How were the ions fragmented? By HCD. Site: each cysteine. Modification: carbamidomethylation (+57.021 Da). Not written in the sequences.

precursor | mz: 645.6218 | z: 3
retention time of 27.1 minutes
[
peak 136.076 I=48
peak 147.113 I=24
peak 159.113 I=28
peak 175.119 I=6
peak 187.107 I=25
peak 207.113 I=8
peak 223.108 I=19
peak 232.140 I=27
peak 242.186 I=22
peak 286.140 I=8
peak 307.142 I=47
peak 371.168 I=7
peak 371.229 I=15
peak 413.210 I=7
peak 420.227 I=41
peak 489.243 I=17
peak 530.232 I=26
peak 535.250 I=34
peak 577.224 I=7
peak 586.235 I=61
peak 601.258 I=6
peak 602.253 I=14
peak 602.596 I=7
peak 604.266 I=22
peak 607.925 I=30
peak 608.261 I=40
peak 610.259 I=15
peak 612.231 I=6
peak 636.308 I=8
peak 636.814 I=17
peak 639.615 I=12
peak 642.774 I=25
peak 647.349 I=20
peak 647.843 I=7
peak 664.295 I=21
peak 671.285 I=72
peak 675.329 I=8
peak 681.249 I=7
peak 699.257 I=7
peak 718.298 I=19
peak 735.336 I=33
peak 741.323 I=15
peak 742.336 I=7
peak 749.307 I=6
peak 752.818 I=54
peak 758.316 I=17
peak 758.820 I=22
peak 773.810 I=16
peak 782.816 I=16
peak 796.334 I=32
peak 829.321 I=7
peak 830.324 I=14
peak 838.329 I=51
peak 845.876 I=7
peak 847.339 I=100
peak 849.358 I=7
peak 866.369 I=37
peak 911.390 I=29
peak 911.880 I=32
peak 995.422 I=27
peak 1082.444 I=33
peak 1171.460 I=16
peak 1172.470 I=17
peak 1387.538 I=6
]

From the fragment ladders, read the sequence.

The precursor is at m/z 645.6218, its charge is 3+, and its neutral mass is 1933.844 Da.

The y ions, taken from the C-terminus, build up from water plus a proton (19.018):
y1 147.113: +128.095 = K
y2 307.142: +160.029 = C(+57.02)
y3 420.227: +113.085 = L/I
y4 535.250: +115.023 = D
y5 664.295: +129.045 = E
y6 735.336: +71.041 = A
y7 866.369: +131.033 = M
y8 995.422: +129.053 = E
y9 1082.444: +87.022 = S
Taking the last y ion from MH+ leaves 852.41 = an unread stretch

For the b series, read from the N-terminus and start from a proton (1.007):
b2 242.186: +241.179 = a mass that would fit K + L/I
b3 371.229: +129.043 = E

Between the cleavages of b 371.229 and y 1082.444, by the precursor mass: 482.19 = an unread stretch

The steps fix (241.179 Da)E(482.19 Da)SEMAEDLCK, where a mass stands for residues that they leave open. Read L as L or I.

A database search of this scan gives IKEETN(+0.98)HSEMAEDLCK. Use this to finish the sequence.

241.179 Da is IK, whose residues add up to 241.179.
482.19 Da is ETN(+0.98)H, whose residues add up to 482.176.
Total: 1933.840 Da calculated, 1933.844 Da from the precursor.

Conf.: secure
Annotation:
  847.34 y14²⁺
  838.33 y14-H2O²⁺
  307.14 y2
  420.23 y3
  608.26 y15³⁺ M+1
  866.37 y7
  535.25 y4
  1082.44 y9
  735.34 y6
  607.93 y15³⁺
  911.39 y15²⁺
  995.42 y8
  147.11 y1
  758.82 b13²⁺ M+1
  242.19 b2
  664.30 y5
  718.30 y12²⁺
  758.32 b13²⁺
  773.81 y13-H2O²⁺
  782.82 y13²⁺
  371.23 b3
  610.26 y10²⁺
  639.62 prec-H2O³⁺
  849.36 y7-NH3
  749.31 b13-H2O²⁺
  601.26 y10-H2O²⁺